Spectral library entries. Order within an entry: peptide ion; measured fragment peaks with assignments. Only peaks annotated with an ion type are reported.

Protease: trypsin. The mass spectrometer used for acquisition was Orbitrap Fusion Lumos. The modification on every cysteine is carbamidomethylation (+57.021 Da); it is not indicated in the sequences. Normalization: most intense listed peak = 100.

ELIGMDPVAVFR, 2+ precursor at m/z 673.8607
102.055 <1> a1
104.053 <3> Imm-M
161.074 <2> internal GM-CO
169.133 <1> internal PV-CO
171.113 <3> internal IG
175.119 <5> y1
189.069 <1> internal GM
197.128 <7> internal PV
215.139 <33> a2
225.123 <6> b2-H2O
243.133 <27> b2
268.165 <2> internal PVA
304.096 <3> internal GMD
305.160 <1> y2-NH3
322.187 <6> y2
338.207 <7> b3-H2O
356.217 <1> b3
367.234 <3> internal PVAV
395.229 <8> b4-H2O
413.239 <2> b4
417.181 <6> internal IGMD
421.253 <2> y3
492.292 <7> y4
591.362 <1> y5
671.391 <2> y6-NH3
688.412 <100> y6
803.439 <24> y7
934.477 <12> y8
991.501 <66> y9
1104.585 <19> y10
Match confidence: 0.99

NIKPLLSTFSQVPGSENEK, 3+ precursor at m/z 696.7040
101.071 <2> Imm-Q
120.081 <17> Imm-F
129.102 <7> y1-H2O
200.139 <10> a2
216.098 <5> internal SQ
228.134 <5> b2
324.228 <2> internal PLL
371.157 <3> internal PGSE
390.198 <5> y3
452.324 <2> internal IKPL
485.196 <3> internal PGSEN
498.793 <2> b9-H2O++
519.238 <2> y4
566.365 <3> b5
606.268 <3> y5
614.238 <6> internal PGSENE
663.294 <9> y6
679.450 <6> b6
742.332 <4> y7-H2O
743.320 <6> y7-NH3
748.468 <2> b7-H2O
760.346 <100> y7
766.482 <4> b7
849.517 <14> b8-H2O
859.412 <8> y8
867.529 <11> b8
970.444 <2> y9-NH3
1014.598 <2> b9
1074.503 <3> y10
1083.618 <5> b10-H2O
1101.631 <6> b10
1229.691 <5> b11
Match confidence: 0.99